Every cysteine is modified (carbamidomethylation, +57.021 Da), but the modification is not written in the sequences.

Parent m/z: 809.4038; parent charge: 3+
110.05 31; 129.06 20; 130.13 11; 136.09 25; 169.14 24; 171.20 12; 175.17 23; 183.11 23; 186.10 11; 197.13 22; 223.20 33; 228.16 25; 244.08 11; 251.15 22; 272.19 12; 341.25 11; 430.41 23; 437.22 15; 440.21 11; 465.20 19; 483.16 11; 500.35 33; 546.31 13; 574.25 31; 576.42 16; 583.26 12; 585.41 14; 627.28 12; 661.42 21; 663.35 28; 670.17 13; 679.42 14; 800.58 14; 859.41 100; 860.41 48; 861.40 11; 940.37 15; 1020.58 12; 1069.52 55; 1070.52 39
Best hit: HIWHPYTSM(ox)TSPLPVYPVER
Certainty: 90%
Modifications: oxidation on M9
Calculated monoisotopic mass: 2425.1889 Da
Mass error: +0.3 ppm
Explained intensity: 62%
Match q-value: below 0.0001
Residues whose order the peaks leave open: H1-I2, P5-M9, T10-S11, P12-L13, P14-V15, P17-E19
Peak labels: {"immonium H": 110.05, "immonium Y": 136.09, "y1": 175.17, "a2": 223.20, "b2": 251.15, "y7²⁺": 430.41, "b3": 437.22, "y4-NH3": 483.16, "y4": 500.35, "a4": 546.31, "b4": 574.25, "b9²⁺": 585.41, "y5": 663.35, "b11²⁺": 679.42, "y7": 859.41, "y7+i": 860.41, "y9": 1069.52, "y9+i": 1070.52}

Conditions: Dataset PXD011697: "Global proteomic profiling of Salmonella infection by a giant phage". Sample source (organism): Salmonella phage SPN3US. Recorded for this sample: material: cells; medium: M9CA medium with glucose. Enzyme: trypsin. Measurements were performed with Orbitrap Fusion Lumos as the instrument. Expect fragment mass errors of up to 0.5 m/z.